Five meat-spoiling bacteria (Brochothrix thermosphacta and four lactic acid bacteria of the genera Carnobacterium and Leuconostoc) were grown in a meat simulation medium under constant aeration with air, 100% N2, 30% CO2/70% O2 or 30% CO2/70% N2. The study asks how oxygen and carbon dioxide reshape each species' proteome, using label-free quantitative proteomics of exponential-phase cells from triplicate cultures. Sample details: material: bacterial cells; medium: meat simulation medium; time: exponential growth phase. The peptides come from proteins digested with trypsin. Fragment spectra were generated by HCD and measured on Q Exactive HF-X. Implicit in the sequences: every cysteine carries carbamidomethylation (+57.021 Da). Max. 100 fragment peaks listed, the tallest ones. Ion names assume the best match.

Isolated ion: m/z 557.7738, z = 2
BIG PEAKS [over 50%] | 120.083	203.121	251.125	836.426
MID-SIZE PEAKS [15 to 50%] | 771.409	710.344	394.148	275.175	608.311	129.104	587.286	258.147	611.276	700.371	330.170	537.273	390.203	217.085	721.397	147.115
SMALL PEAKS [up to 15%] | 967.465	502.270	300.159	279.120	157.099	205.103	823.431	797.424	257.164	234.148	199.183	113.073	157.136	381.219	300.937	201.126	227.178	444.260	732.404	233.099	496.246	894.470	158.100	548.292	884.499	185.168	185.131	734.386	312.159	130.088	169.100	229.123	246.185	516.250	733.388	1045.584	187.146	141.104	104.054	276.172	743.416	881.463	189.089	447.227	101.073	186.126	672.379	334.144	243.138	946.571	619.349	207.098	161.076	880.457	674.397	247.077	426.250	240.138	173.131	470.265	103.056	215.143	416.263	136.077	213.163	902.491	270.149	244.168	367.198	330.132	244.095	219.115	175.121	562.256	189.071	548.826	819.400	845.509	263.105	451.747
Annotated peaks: y1 +K = 147.115, y2 +Q = 275.175, y3 +D = 390.203, y4 +F = 537.273, y5 +A = 608.311, y6 +L = 721.397, y7 +D = 836.426, y8 +M = 967.465, b2 +FM = 279.120, b3 +D = 394.148, y1-H2O = 129.104, y1-NH3 = 130.088, y2-H2O = 257.164, y2-NH3 = 258.147, y7-NH3 = 819.400, a2 = 251.125, internal DLA = 300.159, internal AFD = 334.144, internal DLAF = 447.227, Q immonium = 101.073, M immonium = 104.054, F immonium = 120.083
ID: FMDLAFDQK, 99%
Modified residues: none
Formula: C51H75N11O15S
Calculated monoisotopic mass: 1113.5165 Da
Mass error: +14.8 ppm
Order not fixed by the main ion series: none